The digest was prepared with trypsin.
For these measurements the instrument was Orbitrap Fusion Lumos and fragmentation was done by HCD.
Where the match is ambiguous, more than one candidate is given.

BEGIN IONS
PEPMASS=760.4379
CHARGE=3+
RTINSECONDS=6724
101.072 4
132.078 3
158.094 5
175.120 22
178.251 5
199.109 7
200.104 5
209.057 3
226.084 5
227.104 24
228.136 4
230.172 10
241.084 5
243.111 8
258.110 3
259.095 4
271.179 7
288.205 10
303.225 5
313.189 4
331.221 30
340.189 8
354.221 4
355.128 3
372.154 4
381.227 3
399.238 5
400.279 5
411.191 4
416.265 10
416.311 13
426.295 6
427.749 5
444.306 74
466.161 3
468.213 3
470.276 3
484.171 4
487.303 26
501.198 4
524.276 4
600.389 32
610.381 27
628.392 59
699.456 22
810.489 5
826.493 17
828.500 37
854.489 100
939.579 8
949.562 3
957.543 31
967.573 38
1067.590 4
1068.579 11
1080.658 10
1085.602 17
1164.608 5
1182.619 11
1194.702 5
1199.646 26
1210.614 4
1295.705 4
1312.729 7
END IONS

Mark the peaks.
175.120 (y1 +R) | 288.205 (y2 +L) | 416.265 (y3 +Q) | 487.303 (y4 +A) | 600.389 (y5 +L) | 699.456 (y6 +V) | 828.500 (y7 +E) | 957.543 (y8 +E) | 1085.602 (y9 +Q) | 1199.646 (y10 +N) | 1312.729 (y11 +L) | 331.221 (b1 +[TMT6plex]-T) | 444.306 (b2 +I) | 628.392 (b4 +PS) | 854.489 (b6 +PE) | 967.573 (b7 +L) | 1080.658 (b8 +L) | 1194.702 (b9 +N) | 158.094 (y1-NH3) | 271.179 (y2-NH3) | 399.238 (y3-NH3) | 470.276 (y4-NH3) | 810.489 (y7-H2O) | 1067.590 (y9-H2O) | 1068.579 (y9-NH3) | 1182.619 (y10-NH3) | 1295.705 (y11-NH3) | 426.295 (b2-H2O) | 610.381 (b4-H2O) | 949.562 (b7-H2O) | 303.225 (a1) | 416.311 (a2) | 826.493 (a6) | 939.579 (a7) | 199.109 (int. PE-CO) | 200.104 (int. AQ) | 227.104 (int. PE) | 228.136 (int. LN) | 241.084 (int. EE-H2O) | 243.111 (int. NQ) | 258.110 (int. QE) | 259.095 (int. EE) | 313.189 (int. LAQ) | 340.189 (int. PEL) | 372.154 (int. NQE) | 411.191 (int. PSPE) | 501.198 (int. NQEE) | 524.276 (int. PSPEL) | 101.072 (Imm-Q) | 230.172 (tag ion)

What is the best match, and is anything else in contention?
[TMT6plex]-TIPSPELLNQEEVLAQLR (99%)

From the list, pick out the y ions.
y1, y2, y3, y4, y5, y6, y7, y8, y9, y10 and y11.